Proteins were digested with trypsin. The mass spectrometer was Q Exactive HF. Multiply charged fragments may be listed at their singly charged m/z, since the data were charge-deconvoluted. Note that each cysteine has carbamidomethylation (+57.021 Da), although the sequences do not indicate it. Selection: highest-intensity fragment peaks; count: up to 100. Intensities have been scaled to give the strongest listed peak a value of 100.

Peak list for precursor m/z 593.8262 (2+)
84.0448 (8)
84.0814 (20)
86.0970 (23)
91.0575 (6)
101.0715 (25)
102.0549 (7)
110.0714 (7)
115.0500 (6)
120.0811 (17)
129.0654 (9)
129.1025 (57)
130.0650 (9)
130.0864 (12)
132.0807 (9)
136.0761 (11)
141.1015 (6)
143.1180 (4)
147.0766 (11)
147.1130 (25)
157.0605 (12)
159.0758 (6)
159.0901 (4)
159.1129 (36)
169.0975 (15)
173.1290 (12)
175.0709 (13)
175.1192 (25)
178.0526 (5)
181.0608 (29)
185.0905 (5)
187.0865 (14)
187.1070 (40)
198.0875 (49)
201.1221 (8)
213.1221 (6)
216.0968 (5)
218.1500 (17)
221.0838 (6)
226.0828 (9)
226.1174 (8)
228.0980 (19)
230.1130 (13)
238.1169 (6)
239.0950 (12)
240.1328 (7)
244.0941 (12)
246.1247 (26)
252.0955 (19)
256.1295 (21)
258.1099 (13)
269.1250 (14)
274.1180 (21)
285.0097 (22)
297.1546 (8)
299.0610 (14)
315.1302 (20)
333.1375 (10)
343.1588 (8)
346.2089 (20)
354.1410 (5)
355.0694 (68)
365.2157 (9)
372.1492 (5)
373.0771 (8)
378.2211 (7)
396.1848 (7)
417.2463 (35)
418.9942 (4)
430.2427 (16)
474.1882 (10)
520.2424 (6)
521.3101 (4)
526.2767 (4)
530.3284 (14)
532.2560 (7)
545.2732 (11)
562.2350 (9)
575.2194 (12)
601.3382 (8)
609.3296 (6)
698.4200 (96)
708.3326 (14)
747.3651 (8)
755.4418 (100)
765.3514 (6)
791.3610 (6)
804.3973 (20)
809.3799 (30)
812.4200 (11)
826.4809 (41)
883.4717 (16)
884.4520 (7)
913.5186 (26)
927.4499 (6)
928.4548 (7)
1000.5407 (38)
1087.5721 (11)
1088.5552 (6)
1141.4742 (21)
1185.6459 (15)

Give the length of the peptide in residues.
Residue count: 14.

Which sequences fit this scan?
{"VSSSAGPAIAGAAK": 0.99}

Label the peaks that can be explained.
mz,ion
147.1130,y1
218.1500,y2
346.2089,y4
417.2463,y5
530.3284,y6
698.4200,y8
755.4418,y9
378.2211,y9 2+
826.4809,y10
913.5186,y11
1000.5407,y12
1087.5721,y13
187.1070,b2
129.1025,y1-H2O
130.0864,y1-NH3
201.1221,y2-NH3
169.0975,b2-H2O
256.1295,b3-H2O
343.1588,b4-H2O
159.1129,a2
198.0875,int(SAG-H2O)
216.0968,int(SAG)
226.1174,int(AGP)
297.1546,int(AGPA)
84.0814,imm(K-NH3)
86.0970,imm(L/I)